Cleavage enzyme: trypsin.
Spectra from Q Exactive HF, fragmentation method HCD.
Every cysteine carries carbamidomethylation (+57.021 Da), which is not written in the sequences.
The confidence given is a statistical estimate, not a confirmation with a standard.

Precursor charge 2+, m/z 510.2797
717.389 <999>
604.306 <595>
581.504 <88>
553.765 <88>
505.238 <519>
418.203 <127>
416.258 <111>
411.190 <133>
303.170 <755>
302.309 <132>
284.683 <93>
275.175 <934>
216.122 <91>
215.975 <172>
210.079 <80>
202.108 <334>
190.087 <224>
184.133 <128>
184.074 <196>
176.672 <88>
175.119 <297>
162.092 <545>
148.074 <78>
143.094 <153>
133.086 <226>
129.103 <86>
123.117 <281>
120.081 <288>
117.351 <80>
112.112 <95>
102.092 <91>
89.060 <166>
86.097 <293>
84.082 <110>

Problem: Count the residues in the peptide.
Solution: Number of residues: 9.

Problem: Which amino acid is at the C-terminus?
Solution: R, that is, arginine.

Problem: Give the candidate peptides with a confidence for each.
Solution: (ac)-FLLVSAGDR
Estimated probability: 85%

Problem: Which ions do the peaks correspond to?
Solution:
* 86.097 = imm. L/I
* 120.081 = imm. F
* 162.092 = a1
* 175.119 = y1
* 190.087 = b1
* 275.175 = a2
* 303.170 = b2
* 416.258 = b3
* 418.203 = y4
* 505.238 = y5
* 604.306 = y6
* 717.389 = y7

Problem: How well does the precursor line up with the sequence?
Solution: By calculation the m/z is 510.2796, which means an error of +0.1 ppm.

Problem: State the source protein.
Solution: Immunoglobulin kappa variable 6-32 (Igkv6-32, A0A140T8N9), residues 30 to 38; the same sequence is also encoded elsewhere (other genes: 1).

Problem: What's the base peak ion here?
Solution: The peak at m/z 717.389 belongs to y7, i.e. the last 7 residues (LVSAGDR), charge 1+.

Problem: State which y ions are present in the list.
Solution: y1, y4, y5, y6 and y7.